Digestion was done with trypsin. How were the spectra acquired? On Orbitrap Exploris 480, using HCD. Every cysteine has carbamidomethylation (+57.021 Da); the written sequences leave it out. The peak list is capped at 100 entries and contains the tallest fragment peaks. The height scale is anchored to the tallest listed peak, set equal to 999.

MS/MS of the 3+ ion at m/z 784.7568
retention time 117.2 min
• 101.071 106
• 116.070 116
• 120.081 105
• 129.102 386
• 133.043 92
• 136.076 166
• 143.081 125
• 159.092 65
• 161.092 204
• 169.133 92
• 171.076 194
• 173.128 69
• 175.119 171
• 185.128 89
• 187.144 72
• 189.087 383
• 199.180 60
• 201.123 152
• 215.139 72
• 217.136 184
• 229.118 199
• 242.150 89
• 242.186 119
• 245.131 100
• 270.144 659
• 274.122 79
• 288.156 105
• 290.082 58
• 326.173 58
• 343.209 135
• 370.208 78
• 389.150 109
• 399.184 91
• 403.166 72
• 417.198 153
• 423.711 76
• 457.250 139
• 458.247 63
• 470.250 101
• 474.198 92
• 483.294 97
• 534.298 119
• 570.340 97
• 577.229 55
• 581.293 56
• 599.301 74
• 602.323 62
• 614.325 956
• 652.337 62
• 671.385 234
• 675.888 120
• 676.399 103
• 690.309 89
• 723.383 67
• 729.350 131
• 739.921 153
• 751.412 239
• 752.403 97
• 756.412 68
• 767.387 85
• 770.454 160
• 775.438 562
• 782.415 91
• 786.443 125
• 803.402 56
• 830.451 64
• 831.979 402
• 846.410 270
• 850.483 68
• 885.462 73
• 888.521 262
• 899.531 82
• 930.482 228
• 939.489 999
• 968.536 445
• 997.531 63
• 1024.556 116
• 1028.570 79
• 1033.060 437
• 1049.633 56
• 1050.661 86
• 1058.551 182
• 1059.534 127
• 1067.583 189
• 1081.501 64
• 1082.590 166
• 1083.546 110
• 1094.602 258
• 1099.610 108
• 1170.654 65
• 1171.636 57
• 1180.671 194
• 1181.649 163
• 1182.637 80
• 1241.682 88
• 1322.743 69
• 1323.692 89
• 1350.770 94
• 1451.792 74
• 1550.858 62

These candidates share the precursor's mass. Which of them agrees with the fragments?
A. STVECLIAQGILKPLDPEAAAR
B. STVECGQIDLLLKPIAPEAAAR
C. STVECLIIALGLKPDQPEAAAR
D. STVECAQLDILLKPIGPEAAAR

STVECLIAQGILKPLDPEAAAR, option A. Looking at matched b and y ions, we get 23 for A, 10 for B, 14 for C and 10 for D.

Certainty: 0.99
Peak labels:
* 175.119 = y1
* 614.325 = y6
* 729.350 = y7
* 939.489 = y9
* 470.250 = y9 2+
* 1067.583 = y10
* 534.298 = y10 2+
* 1180.671 = y11
* 1350.770 = y13
* 675.888 = y13 2+
* 739.921 = y14 2+
* 775.438 = y15 2+
* 831.979 = y16 2+
* 888.521 = y17 2+
* 968.536 = y18 2+
* 1033.060 = y19 2+
* 1082.590 = y20 2+
* 189.087 = b2
* 288.156 = b3
* 417.198 = b4
* 577.229 = b5
* 690.309 = b6
* 803.402 = b7
* 1024.556 = y19-NH3 2+
* 171.076 = b2-H2O
* 270.144 = b3-H2O
* 399.184 = b4-H2O
* 161.092 = a2
* 143.081 = internal AA
* 173.128 = internal TV-CO
* 185.128 = internal IA
* 201.123 = internal TV
* 229.118 = internal VE
* 242.186 = internal LK
* 274.122 = internal CL
* 290.082 = internal EC
* 326.173 = internal PLD
* 370.208 = internal IAQG
* 389.150 = internal VEC
* 403.166 = internal ECL
* 101.071 = immonium Q
* 133.043 = immonium C(cam)
Looks chimeric with: GTGIAAAELALLAGADR, charge 2, m/z 785.43; its peaks: y6 602.323, y8 786.443, y9 899.531, y10 1028.570, y11 1099.610, y12 1170.654, y13 1241.682